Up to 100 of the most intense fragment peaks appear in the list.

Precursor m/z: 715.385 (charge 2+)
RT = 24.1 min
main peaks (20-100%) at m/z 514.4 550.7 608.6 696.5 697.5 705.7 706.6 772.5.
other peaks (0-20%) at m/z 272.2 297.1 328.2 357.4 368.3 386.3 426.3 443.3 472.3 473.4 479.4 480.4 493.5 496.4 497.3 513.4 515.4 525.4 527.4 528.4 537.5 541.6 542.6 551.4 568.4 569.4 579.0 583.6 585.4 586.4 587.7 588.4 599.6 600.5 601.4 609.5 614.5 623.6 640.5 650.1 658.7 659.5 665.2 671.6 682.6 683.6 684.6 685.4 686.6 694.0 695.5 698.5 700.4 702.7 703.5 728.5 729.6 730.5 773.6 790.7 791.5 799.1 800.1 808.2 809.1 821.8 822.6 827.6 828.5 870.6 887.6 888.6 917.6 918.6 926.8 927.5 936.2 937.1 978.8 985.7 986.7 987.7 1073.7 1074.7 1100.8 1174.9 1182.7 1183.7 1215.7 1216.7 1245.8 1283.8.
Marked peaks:
513.4: y4
772.5: y7 +GSD
887.6: y8 +D
986.7: y9 +V
1245.8: y12 +ATS
623.6: y12++
917.6: b10
1283.8: b13 +RPL
496.4: y4-NH3
870.6: y8-NH3
426.3: b5-H2O
525.4: b6-H2O
640.5: b7-H2O
1073.7: y10 or b11
706.6: parent-H2O++
773.6: y7 13C
888.6: y8 13C
918.6: b10 13C
987.7: y9 13C
Peptide call: IAATSVDGSDRPLK [0.99]
Formula: C60H104N18O22
Theoretical neutral mass: 1428.7573 Da
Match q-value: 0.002
Order taken from the database: I1-A2, A3-S5, G8-D10, R11-L13

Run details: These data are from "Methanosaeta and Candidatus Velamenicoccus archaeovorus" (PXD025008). Sample details: run type: fraction series; organism: Methanosaeta and Candidatus Velamenicoccus archaeovorus (enrichment culture); material: cells; medium: methanogenic medium with limonene as carbon source; fraction: gel slice 10. Protein cleavage by trypsin. Measured on LTQ Orbitrap Velos (CID). Fragments were measured at unit resolution, so match them within 0.5 m/z.